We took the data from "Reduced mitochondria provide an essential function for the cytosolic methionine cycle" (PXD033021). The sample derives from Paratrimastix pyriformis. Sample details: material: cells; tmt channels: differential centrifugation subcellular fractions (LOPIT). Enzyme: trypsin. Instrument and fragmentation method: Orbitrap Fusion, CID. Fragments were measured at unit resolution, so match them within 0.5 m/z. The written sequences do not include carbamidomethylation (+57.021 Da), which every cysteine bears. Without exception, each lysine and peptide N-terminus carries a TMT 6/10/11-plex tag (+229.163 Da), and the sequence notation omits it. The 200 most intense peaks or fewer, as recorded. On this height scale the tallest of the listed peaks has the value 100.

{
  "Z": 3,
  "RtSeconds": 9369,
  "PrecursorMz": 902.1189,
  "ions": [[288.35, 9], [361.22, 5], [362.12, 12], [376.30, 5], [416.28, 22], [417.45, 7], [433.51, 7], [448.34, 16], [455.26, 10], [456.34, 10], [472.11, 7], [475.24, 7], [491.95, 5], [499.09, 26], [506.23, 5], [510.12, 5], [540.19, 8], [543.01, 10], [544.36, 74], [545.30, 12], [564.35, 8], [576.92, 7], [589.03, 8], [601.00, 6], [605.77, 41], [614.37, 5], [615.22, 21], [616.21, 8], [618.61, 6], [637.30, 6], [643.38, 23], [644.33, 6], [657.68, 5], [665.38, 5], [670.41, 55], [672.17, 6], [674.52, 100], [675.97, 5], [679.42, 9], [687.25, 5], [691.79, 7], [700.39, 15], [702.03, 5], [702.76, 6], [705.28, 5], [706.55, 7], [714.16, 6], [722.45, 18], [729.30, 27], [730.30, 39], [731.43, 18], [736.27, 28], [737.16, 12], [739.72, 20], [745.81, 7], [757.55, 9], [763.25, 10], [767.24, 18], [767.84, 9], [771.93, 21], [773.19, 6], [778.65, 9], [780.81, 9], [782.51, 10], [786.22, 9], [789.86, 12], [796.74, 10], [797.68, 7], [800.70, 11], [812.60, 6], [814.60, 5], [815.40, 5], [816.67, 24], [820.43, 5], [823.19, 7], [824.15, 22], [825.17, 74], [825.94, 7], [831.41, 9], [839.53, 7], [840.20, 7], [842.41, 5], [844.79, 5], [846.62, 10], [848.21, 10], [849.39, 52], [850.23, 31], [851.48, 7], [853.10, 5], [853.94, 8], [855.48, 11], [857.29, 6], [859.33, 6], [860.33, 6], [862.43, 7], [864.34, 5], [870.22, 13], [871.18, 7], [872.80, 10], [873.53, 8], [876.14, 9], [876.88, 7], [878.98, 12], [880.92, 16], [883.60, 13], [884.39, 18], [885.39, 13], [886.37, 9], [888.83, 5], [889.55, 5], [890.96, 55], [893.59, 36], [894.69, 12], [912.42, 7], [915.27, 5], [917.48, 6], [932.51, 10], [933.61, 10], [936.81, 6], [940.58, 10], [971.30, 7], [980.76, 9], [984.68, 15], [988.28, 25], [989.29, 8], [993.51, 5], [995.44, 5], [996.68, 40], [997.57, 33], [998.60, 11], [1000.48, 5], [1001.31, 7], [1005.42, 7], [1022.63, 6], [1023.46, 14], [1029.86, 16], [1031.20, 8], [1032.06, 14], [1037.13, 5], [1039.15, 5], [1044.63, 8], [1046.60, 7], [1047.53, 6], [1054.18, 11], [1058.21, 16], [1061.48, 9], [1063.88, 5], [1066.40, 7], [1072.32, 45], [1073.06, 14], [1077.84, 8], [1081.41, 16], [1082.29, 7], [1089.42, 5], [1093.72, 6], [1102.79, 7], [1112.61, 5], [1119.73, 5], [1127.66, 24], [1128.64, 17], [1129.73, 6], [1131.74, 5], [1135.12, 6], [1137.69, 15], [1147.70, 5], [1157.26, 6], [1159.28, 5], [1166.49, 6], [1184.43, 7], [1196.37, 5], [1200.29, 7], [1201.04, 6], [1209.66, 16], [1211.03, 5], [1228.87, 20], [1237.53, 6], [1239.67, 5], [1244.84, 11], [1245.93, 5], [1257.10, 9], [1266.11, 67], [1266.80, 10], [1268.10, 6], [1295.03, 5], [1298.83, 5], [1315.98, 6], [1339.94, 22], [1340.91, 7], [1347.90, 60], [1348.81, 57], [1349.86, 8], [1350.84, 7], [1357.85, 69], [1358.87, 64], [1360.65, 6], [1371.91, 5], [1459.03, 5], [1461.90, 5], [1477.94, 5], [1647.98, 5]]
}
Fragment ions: 288.35 y(2); 416.28 y(3); 544.36 y(4); 643.38 y(5); 730.30 y(6); 893.59 y(7); 1137.69 y(9); 1347.90 y(11); 674.52 y(11)(2+); 789.86 y(13)(2+); 637.30 b(3); 736.27 b(4); 849.39 b(5); 996.68 b(6); 1127.66 b(7); 1228.87 b(8); 1357.85 b(9); 988.28 b(14)(2+); 1081.41 b(16)(2+); 1266.11 b(19)(2+); 831.41 b(5)-H2O; 1072.32 b(16)-H2O(2+); 417.45 y(3) M+1; 545.30 y(4) M+1; 644.33 y(5) M+1; 731.43 y(6) M+1; 737.16 b(4) M+1; 850.23 b(5) M+1; 894.69 y(7) M+1; 1128.64 b(7) M+1; 1348.81 y(11) M+1; 1358.87 b(9) M+1
Potential peptides:
* DYEVLFMTEPIDEYSVQQLR | 0.99
Calculated mass: 2703.3305 Da; Precursor mass error: +1.6 ppm; Matched intensity: 38%; Backbone bonds with an ion: 15 of 19; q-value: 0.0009; Stretches of unproven order: D1-E3, P10-I11, D12-E13